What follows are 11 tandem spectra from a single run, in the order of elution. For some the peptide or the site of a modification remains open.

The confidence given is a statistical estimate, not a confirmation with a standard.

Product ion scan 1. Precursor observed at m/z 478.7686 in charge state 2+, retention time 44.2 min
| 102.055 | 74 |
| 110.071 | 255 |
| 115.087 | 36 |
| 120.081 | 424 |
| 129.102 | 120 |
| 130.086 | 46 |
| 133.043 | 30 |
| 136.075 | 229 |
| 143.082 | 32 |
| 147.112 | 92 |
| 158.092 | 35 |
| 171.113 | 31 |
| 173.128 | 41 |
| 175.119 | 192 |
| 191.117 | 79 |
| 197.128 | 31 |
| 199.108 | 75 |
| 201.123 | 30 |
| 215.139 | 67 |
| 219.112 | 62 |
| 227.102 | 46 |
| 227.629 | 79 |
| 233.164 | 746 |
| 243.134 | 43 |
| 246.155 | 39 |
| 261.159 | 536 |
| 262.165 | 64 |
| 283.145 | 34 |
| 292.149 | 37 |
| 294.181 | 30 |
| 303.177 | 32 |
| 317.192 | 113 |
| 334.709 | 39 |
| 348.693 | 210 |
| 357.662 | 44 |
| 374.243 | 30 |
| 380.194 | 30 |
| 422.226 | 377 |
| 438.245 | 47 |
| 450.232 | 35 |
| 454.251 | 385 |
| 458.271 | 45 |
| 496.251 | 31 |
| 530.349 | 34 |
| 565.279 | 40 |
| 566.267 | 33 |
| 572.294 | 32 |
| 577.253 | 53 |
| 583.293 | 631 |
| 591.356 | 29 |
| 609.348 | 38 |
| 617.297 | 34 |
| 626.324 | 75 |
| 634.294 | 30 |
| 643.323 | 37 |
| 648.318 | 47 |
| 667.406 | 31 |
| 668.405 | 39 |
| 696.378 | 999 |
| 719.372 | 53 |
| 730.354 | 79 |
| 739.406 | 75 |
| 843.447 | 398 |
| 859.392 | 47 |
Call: IFIEHAAR
Confidence: 80%
Alternative assignments: LFIEHAAR 15%
The sequence fits with Ile and with Leu.
What each peak is (best match):
102.055	immonium E
110.071	immonium H
115.087	internal-AA-CO
120.081	immonium F
143.082	internal-AA
158.092	y1-NH3
175.119	y1
215.139	internal-IE-CO
227.629	y4 2+
233.164	a2
243.134	internal-IE
246.155	y2
261.159	b2
283.145	y5-H2O 2+
292.149	y5 2+
317.192	y3
348.693	y6 2+
374.243	b3
380.194	internal-IEH
422.226	y7 2+
454.251	y4
565.279	y5-H2O
566.267	y5-NH3
583.293	y5
696.378	y6
843.447	y7

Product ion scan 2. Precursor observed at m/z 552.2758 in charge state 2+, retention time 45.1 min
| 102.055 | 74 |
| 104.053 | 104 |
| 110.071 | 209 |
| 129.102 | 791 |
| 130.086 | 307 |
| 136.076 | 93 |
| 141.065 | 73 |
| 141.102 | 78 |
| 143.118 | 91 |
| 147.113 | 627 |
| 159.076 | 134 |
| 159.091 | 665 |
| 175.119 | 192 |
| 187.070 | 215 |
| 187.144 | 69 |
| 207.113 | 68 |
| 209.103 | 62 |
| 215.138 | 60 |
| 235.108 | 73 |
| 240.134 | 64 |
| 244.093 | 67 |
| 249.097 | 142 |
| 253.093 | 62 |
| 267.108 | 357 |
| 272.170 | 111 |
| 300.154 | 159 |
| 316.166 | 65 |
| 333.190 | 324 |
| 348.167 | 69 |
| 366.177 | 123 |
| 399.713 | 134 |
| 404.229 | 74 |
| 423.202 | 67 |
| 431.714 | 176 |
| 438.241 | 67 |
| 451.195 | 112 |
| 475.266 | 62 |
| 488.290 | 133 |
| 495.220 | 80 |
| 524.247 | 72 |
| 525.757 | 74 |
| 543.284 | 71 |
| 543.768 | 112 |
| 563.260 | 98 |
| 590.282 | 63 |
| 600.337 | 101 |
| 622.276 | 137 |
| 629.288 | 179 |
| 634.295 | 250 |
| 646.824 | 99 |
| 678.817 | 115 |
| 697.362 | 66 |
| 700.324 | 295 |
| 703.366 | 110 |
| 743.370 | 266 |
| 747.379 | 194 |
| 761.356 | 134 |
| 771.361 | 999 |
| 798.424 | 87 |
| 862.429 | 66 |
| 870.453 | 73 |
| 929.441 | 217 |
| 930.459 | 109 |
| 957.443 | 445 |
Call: RDEVEAAWK
Confidence: 99%
Modifications: none
Formula: C48H74N14O16
Precursor error: -3.3 ppm
What each peak is:
102.055	immonium E
129.102	y1-H2O
130.086	y1-NH3
147.113	y1
159.091	immonium W
300.154	internal-VEA
316.166	y2-NH3
333.190	y2
404.229	y3
475.266	y4
543.768	prec-NH3 2+
629.288	b5
700.324	b6
743.370	a7
771.361	b7
929.441	y8-H2O
957.443	b8

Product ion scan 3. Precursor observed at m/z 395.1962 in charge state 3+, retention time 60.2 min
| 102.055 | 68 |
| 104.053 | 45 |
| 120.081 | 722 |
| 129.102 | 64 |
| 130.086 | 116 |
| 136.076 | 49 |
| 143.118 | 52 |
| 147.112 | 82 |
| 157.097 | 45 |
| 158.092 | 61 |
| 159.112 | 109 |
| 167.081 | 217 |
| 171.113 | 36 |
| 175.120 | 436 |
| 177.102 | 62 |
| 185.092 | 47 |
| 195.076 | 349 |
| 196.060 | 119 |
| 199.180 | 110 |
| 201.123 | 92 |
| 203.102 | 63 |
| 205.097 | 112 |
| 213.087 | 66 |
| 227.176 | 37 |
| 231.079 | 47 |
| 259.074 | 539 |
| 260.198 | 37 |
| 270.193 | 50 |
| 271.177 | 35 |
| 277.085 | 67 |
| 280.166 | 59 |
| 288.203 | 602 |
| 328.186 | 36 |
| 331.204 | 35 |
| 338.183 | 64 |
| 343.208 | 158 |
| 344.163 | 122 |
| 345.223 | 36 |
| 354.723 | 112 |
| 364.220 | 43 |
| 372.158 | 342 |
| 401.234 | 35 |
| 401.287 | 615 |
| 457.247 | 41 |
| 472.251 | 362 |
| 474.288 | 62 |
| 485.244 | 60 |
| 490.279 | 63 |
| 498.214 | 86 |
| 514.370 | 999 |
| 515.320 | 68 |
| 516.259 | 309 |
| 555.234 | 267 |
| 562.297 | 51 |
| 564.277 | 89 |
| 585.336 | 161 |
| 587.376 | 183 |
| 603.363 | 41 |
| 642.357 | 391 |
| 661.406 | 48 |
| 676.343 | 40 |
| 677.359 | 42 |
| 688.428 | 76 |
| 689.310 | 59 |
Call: RLMDLGC(+57.02)YR
Confidence: 90%
Alternative assignments: RLMDIGC(+57.02)YR 10%
The sequence fits with Ile and with Leu.
Modifications: carbamidomethylation on C7
Formula: C49H82N16O14S2
Precursor error: +2.5 ppm
What each peak is (best match):
104.053	immonium M
136.076	immonium Y
158.092	y1-NH3
175.120	y1
201.123	b3 2+
270.193	b2
338.183	y2
401.234	b3
498.214	y3
516.259	b4
555.234	y4

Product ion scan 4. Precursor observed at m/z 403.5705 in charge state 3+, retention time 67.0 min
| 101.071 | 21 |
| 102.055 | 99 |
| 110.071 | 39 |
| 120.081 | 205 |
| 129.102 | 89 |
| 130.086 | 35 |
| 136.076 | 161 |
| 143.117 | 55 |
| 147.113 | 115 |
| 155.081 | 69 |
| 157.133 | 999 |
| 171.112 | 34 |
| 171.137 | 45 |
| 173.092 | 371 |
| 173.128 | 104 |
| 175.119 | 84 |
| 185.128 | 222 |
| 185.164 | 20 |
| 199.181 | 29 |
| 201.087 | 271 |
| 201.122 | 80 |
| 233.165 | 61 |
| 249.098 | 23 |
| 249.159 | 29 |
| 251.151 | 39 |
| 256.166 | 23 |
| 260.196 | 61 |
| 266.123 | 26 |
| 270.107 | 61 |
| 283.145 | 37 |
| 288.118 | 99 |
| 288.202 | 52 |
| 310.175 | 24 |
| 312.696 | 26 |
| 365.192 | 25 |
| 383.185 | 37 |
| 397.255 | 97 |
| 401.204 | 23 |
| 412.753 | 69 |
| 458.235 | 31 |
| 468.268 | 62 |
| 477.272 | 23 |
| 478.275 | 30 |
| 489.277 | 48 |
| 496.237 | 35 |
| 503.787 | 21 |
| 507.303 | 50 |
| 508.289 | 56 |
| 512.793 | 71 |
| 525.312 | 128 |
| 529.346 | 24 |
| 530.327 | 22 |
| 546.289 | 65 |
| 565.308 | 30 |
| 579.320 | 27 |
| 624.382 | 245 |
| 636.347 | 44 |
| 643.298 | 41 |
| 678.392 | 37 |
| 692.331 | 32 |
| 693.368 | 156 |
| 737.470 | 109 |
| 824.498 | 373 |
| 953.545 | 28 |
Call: AIAESLVQHLK
Confidence: 99%
Modifications: none
Formula: C54H93N15O16
Precursor error: -2.3 ppm
What each peak is:
101.071	immonium Q
102.055	immonium E
110.071	immonium H
129.102	y1-H2O
130.086	y1-NH3
147.113	y1
157.133	a2
173.092	internal-AE-CO
173.128	internal-SL-CO
185.128	b2
201.087	internal-AE
201.122	internal-SL
251.151	internal-HL
256.166	b3
260.196	y2
266.123	internal-QH
270.107	internal-AES-H2O
288.118	internal-AES
312.696	y5 2+
365.192	internal-VQH
397.255	y3
401.204	internal-IAES
412.753	y7 2+
468.268	y8-H2O 2+
477.272	y8 2+
478.275	internal-LVQH
503.787	y9-H2O 2+
507.303	y4-H2O
508.289	y4-NH3
512.793	y9 2+
525.312	y4
624.382	y5
737.470	y6
824.498	y7
953.545	y8

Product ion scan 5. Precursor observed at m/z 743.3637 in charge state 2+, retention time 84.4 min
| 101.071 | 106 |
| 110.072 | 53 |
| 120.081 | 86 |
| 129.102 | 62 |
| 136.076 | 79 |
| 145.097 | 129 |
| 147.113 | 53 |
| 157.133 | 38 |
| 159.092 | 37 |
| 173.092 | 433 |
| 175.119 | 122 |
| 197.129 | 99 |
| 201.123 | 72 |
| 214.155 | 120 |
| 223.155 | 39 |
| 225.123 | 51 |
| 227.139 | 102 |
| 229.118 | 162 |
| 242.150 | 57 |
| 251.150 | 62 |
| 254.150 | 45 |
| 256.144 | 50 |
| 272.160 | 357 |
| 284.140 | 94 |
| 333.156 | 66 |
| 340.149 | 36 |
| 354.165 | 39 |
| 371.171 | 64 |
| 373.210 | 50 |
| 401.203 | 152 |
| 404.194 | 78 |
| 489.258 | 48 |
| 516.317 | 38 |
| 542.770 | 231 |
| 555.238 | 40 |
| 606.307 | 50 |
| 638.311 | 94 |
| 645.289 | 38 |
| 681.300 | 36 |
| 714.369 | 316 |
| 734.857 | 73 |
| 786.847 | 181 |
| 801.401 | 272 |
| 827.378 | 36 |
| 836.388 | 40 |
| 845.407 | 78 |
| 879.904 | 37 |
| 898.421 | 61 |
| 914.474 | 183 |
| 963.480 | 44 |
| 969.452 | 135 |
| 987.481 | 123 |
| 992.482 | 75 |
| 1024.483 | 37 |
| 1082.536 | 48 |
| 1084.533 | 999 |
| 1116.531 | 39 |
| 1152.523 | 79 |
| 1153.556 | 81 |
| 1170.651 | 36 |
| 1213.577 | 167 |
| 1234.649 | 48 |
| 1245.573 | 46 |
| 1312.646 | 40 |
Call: GFQAIAAEATEYSK
Confidence: 90%
Modifications: none
Formula: C66H100N16O23
Precursor error: -1.3 ppm
What each peak is:
101.071	immonium Q
120.081	immonium F
129.102	y1-H2O
136.076	immonium Y
147.113	y1
333.156	b3
404.194	b4
734.857	prec-NH3 2+
827.378	y7
898.421	y8
969.452	y9
1082.536	y10
Another precursor seems to contribute: TAVEPWSPQWQR, charge 2, m/z 742.87; its peaks: b2 173.092, y1 175.119, b3 272.160, b4 401.203, y3 489.258, y5 714.369, y6 801.401, y7 987.481, y8 1084.533, y9 1213.577, y10 1312.646

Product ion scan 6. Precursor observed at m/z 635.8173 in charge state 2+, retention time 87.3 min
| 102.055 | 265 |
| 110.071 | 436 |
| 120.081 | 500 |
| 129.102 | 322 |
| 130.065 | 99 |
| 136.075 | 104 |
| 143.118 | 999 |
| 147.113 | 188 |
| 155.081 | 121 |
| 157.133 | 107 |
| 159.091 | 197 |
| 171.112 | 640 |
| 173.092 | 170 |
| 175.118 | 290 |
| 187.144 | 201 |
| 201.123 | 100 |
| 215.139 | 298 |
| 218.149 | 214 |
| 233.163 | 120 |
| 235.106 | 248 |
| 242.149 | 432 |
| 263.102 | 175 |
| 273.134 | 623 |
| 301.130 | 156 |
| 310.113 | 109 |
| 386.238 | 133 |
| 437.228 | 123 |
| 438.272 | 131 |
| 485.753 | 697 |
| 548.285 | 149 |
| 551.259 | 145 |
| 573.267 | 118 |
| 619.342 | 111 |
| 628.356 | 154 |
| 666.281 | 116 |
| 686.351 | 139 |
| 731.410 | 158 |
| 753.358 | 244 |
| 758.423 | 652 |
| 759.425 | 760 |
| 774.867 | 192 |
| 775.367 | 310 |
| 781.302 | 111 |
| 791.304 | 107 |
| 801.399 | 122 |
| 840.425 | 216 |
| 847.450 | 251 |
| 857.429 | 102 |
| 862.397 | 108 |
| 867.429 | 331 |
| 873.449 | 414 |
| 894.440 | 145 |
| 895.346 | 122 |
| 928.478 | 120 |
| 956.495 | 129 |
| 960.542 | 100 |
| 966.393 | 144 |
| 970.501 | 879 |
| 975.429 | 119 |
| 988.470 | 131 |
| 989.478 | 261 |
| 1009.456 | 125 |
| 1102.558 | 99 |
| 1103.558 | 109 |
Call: NWPPLMAAGDAK
Confidence: 90%
Modifications: none
Formula: C57H87N15O16S
Precursor error: +1.9 ppm
What each peak is:
129.102	y1-H2O
147.113	y1
159.091	immonium W
201.123	y2-NH3
218.149	y2
273.134	a2
301.130	b2
437.228	y9 2+
485.753	y10 2+
873.449	y9
970.501	y10
Another precursor seems to contribute: AVALHGDHLDDPLEIMR, charge 3, m/z 634.66; its peaks: b2 171.112, y1 175.118, b3 242.149, y4 548.285, y6 758.423, b8 801.399, y8 988.470

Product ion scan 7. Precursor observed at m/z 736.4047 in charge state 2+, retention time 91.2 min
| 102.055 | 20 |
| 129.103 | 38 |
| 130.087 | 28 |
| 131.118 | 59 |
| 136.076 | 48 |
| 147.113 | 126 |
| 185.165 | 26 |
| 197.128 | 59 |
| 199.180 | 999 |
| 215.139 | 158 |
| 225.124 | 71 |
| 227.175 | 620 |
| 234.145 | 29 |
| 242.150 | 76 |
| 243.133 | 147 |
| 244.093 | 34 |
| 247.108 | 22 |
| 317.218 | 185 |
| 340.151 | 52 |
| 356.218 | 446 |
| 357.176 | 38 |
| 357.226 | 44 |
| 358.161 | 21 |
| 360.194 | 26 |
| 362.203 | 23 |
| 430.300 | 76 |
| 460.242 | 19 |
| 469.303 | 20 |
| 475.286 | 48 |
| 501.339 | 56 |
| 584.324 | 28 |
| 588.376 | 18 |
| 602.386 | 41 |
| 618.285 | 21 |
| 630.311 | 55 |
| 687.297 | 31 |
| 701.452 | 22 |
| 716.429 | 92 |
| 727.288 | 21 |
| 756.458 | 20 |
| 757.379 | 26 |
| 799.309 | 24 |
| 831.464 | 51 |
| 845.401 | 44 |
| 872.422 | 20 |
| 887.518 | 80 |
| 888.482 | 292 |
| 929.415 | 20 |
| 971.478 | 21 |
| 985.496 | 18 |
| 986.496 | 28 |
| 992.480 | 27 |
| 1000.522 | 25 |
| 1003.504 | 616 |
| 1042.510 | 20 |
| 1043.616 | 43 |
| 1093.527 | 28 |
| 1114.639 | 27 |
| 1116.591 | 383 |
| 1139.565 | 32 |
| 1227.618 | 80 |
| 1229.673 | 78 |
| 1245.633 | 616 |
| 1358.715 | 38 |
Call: IIEIDGDNTAIGIK
Confidence: 99%
Modifications: none
Formula: C64H110N16O23
Precursor error: +1.3 ppm
What each peak is:
102.055	immonium E
129.103	y1-H2O
130.087	y1-NH3
147.113	y1
199.180	a2
215.139	internal-IE-CO
225.124	internal-IE-H2O
227.175	b2
242.150	internal-AIG
243.133	internal-IE
317.218	y3
340.151	internal-EID-H2O
356.218	b3
358.161	internal-EID
430.300	y4
469.303	b4
501.339	y5
584.324	b5
602.386	y6
716.429	y7
831.464	y8
888.482	y9
985.496	y10-H2O
1003.504	y10
1042.510	b10
1116.591	y11
1227.618	y12-H2O
1245.633	y12
1358.715	y13

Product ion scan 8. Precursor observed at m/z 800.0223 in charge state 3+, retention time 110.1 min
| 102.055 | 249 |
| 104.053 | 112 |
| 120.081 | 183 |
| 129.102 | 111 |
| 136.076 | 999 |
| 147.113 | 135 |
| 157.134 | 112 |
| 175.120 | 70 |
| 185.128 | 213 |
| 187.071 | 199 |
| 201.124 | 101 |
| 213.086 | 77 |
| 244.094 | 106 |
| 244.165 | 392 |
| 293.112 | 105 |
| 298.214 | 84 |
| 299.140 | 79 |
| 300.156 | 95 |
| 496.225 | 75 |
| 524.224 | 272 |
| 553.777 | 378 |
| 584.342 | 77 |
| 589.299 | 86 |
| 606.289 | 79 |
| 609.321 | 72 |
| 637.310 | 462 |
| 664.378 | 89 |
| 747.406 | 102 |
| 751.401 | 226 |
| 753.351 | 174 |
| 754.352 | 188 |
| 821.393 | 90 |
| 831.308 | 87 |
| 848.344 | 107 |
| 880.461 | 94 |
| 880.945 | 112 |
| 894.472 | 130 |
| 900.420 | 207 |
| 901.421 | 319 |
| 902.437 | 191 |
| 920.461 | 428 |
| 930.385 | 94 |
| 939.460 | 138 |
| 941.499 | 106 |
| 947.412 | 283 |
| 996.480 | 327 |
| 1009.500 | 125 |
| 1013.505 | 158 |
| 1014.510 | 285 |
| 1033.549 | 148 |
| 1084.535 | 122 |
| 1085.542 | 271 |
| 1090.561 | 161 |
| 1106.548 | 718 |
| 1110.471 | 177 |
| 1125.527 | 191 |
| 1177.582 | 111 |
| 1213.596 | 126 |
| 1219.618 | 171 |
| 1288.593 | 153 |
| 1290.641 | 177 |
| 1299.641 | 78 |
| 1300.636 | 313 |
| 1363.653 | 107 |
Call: VGEDEFGNVYYEGGMSSYGLPK
Confidence: 90%
Modifications: none
Formula: C107H152N24O37S
Precursor error: -0.8 ppm
What each peak is:
102.055	immonium E
104.053	immonium M
120.081	immonium F
129.102	a2
136.076	immonium Y
147.113	y1
244.094	internal-EGG
244.165	y2
751.401	y7
831.308	b8-NH3
848.344	b8
930.385	b9-NH3
939.460	y9
947.412	b9
996.480	y10
1110.471	b10
1125.527	y11
1288.593	y12
Another precursor seems to contribute: ALISQALFFNESTR, charge 2, m/z 798.92; its peaks: y1 175.120, b2 185.128, b3 298.214, b6 584.342, y5 606.289, y6 753.351, y7 900.420, y8 1013.505, y11 1299.641

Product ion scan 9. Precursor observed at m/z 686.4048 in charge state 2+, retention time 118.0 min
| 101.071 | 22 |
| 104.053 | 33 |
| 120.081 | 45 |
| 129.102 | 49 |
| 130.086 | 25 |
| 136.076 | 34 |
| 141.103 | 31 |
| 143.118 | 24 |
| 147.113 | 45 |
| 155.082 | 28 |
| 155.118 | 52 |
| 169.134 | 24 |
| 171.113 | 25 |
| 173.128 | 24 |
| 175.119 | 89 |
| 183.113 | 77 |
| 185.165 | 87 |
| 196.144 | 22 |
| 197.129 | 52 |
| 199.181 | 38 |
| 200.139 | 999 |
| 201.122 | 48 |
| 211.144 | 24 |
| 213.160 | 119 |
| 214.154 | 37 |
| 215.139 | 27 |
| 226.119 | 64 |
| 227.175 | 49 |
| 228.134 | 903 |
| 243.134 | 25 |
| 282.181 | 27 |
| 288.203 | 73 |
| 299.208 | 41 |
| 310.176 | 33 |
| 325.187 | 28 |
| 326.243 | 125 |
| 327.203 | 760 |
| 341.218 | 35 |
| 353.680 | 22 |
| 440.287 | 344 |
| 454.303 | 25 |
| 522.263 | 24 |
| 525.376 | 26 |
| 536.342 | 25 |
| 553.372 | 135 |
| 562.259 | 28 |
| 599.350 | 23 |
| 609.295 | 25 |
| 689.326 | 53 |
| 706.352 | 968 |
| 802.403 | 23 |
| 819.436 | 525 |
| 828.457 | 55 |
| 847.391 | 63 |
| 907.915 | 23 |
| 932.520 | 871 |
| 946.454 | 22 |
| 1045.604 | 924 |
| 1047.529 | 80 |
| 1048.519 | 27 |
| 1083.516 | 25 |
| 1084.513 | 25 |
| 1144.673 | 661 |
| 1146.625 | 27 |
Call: NIVIIIPSFAER
Confidence: 99%
Modifications: none
Formula: C64H106N16O17
Precursor error: +2.1 ppm
What each peak is:
120.081	immonium F
175.119	y1
185.165	internal-IV-CO
199.181	internal-II-CO
200.139	a2
211.144	internal-IP
213.160	internal-IV
227.175	internal-II
228.134	b2
299.208	a3
310.176	b3-NH3
326.243	internal-IVI
327.203	b3
353.680	y6 2+
440.287	b4
522.263	y4
525.376	a5
536.342	b5-NH3
553.372	b5
609.295	y5
689.326	y6-NH3
706.352	y6
802.403	y7-NH3
819.436	y7
932.520	y8
1045.604	y9
1144.673	y10

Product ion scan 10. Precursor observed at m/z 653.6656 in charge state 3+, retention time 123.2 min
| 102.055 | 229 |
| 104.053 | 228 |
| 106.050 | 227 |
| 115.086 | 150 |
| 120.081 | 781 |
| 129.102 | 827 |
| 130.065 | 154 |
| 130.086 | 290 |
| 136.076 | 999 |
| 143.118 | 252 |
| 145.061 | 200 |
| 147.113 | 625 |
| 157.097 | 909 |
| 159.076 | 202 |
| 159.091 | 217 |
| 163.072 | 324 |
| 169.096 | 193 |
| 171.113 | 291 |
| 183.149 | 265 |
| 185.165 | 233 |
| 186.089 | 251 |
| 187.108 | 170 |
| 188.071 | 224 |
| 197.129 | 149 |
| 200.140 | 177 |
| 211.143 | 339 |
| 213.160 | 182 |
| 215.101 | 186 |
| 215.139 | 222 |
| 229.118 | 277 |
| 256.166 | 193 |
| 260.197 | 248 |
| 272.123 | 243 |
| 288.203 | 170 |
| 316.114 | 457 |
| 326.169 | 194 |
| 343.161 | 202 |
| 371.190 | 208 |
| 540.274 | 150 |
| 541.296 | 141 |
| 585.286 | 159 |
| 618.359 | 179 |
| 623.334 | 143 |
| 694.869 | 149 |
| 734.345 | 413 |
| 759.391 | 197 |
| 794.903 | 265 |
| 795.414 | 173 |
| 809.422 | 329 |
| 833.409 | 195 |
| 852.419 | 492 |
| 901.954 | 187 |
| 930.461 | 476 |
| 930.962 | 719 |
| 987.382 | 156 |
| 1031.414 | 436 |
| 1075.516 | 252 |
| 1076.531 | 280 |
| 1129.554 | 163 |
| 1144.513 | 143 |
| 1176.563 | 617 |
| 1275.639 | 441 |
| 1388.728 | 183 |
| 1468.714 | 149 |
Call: VGVDAEIVTHEWAEYLK
Confidence: 99%
Modifications: none
Formula: C90H135N21O28
Precursor error: -1.8 ppm
What each peak is:
102.055	immonium E
129.102	a2
130.086	y1-NH3
136.076	immonium Y
147.113	y1
157.097	b2
159.091	immonium W
185.165	internal-IV-CO
187.108	internal-VD-CO
213.160	internal-IV
215.101	internal-VD
256.166	b3
260.197	y2
272.123	internal-GVD
316.114	internal-DAE
343.161	internal-GVDA
371.190	b4
623.334	y5
694.869	y11 2+
759.391	y12 2+
794.903	y13 2+
809.422	y6
852.419	y14 2+
901.954	y15 2+
930.461	y16 2+
930.962	y16 2+ iso1
1075.516	y8
1176.563	y9
1275.639	y10
1388.728	y11

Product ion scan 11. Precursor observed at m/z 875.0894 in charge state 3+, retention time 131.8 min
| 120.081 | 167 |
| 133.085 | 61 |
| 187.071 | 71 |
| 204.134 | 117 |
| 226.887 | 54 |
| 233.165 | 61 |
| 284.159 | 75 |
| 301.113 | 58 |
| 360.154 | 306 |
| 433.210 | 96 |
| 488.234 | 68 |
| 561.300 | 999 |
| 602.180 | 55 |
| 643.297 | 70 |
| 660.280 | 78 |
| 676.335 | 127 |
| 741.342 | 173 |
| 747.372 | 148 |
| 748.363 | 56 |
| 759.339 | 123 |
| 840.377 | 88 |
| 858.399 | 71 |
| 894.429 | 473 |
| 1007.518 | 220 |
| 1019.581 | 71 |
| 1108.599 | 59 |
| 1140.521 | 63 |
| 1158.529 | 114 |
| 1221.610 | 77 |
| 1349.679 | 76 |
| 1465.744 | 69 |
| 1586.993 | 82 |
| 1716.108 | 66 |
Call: DATDLGSVGNLDPFDVLFADPPYGK
Confidence: 90%
Modifications: none
Formula: C119H175N27O40
Precursor error: -1.0 ppm
What each peak is:
120.081	immonium F
187.071	b2
204.134	y2
360.154	internal-DPF
561.300	y5
660.280	b7
676.335	y6
741.342	b8-H2O
747.372	y7
759.339	b8
894.429	y8
1007.518	y9
1140.521	b12-H2O
1158.529	b12
1221.610	y11
1465.744	y13

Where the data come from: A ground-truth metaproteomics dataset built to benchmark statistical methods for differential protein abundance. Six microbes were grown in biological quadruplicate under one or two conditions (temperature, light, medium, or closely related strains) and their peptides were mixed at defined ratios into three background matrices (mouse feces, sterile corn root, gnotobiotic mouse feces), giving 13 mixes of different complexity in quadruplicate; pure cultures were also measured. FASP (pure cultures, matrix 1) or S-Trap (matrices 2, 3) lysis and tryptic digestion, C18 desalting; peptides mixed at defined ratios; 1 µg on 75 cm C18 nanoLC, 140 min gradient, Orbitrap Exploris 480 DDA top15. The peptides result from digestion with trypsin. MS/MS on Orbitrap Exploris 480, fragmentation by HCD.